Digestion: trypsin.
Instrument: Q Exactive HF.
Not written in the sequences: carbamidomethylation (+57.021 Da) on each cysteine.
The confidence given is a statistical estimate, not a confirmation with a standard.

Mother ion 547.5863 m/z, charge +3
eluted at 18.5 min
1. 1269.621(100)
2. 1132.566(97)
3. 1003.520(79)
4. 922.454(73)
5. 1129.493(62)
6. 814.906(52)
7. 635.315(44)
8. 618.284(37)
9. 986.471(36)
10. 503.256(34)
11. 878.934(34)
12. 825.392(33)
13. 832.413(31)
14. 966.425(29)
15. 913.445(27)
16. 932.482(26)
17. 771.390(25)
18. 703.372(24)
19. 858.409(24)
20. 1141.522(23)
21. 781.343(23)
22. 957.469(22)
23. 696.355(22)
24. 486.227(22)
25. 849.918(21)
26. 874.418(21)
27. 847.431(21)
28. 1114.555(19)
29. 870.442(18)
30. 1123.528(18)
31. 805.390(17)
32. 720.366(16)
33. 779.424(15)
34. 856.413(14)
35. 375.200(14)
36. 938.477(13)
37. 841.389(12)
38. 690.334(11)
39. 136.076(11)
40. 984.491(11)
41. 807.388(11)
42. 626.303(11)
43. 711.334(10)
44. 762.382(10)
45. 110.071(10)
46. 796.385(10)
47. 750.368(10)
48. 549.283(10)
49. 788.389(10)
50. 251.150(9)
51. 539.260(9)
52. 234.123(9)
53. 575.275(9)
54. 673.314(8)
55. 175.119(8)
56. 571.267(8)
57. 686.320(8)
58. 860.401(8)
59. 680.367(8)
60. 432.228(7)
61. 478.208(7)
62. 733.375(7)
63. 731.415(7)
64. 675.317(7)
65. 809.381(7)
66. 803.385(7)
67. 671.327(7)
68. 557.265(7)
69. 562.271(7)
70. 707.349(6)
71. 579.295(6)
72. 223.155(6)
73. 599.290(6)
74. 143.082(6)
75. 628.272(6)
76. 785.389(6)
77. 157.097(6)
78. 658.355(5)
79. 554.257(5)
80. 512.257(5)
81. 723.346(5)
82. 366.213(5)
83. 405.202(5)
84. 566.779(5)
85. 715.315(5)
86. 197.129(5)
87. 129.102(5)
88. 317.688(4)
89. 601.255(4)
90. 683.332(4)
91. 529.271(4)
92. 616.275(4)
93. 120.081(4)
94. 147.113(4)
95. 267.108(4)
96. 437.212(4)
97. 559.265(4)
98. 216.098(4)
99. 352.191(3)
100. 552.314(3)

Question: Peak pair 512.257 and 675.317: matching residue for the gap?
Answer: The gap comes to 163.060. The residue that fits is tyrosine (Y), residue mass 163.063.

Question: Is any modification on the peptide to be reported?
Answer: No.

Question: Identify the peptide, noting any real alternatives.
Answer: NFLHYGQYDQAER
Confidence in the match: very strong
Close rivals: n/a

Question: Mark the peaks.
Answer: 175.119: y1, 503.256: y4, 618.284: y5, 781.343: y6, 966.425: y8, 1129.493: y9, 375.200: b3, 512.257: b4, 675.317: b5, 860.401: b7, 486.227: y4-NH3, 601.255: y5-NH3, 715.315: b6-NH3, 234.123: a2, 832.413: a7, 110.071: immonium H, 120.081: immonium F, 136.076: immonium Y

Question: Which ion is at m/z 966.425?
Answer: The m/z 966.425 peak is y8, meaning the last 8 residues (GQYDQAER), charge 1+.

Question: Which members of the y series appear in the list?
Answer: y1, y4, y5, y6, y8 and y9.

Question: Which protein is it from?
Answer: PCI domain-containing protein (PPAR00522_LOCUS6434, A0A7S0UV71, Polytomella parva), residues 265 to 277 (not unique: other genes encoding it, 1).